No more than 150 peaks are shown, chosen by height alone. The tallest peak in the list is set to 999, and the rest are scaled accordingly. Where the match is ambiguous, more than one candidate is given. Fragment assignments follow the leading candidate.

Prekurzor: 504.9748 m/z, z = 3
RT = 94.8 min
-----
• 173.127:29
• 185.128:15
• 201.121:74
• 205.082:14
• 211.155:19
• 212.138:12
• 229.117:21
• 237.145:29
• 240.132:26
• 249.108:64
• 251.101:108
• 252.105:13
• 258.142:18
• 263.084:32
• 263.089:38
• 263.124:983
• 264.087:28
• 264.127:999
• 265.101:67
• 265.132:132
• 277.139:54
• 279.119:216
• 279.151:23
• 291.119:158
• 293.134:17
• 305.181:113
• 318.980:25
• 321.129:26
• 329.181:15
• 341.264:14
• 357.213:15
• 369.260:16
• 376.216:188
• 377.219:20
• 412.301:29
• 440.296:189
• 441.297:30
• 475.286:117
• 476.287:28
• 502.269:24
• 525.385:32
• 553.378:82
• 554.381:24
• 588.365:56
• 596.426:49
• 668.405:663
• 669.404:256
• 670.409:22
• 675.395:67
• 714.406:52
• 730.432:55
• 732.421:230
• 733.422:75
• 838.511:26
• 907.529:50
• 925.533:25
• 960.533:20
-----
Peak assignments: 668.405 -> b6+; 669.404 -> b6+ isotope; 732.421 -> y8+; 440.296 -> b4+; 376.216 -> y4+; 475.286 -> y5+; 305.181 -> y3+; 553.378 -> b5+; 733.422 -> y8+ isotope; 675.395 -> y7+; 588.365 -> y6+; 714.406 -> y8-H2O+; 907.529 -> b9-H2O+; 525.385 -> a5+; 441.297 -> b4+ isotope; 412.301 -> a4+; 476.287 -> y5+ isotope; 240.132 -> LGS-H2O internal; 838.511 -> b8+; 925.533 -> b9+; 554.381 -> b5+ isotope; 670.409 -> b6+ 2nd isotope; 960.533 -> y10+; 377.219 -> y4+ isotope; 258.142 -> LGS internal; 369.260 -> b3+; 357.213 -> GSLV internal; 329.181 -> VAGT internal; 341.264 -> a3+; 212.138 -> b4-NH3++
First choice: RVIALDLGSLVAGTK [near certain, 99%]
Modified residues: none
Formula: C67H121N19O20
Monoisotopic mass: 1511.9035 Da
Error: -0.6 ppm
Bond coverage: 10 of 14
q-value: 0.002
Order not shown by the fragments: R1-I3, G13-K15

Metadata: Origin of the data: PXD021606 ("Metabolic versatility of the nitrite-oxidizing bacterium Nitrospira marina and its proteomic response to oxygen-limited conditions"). The origin of the sample is Nitrospira marina Nb-295. Conditions of this sample: strain: Nb-295; material: cells. Digestion: trypsin. Measured on Q Exactive.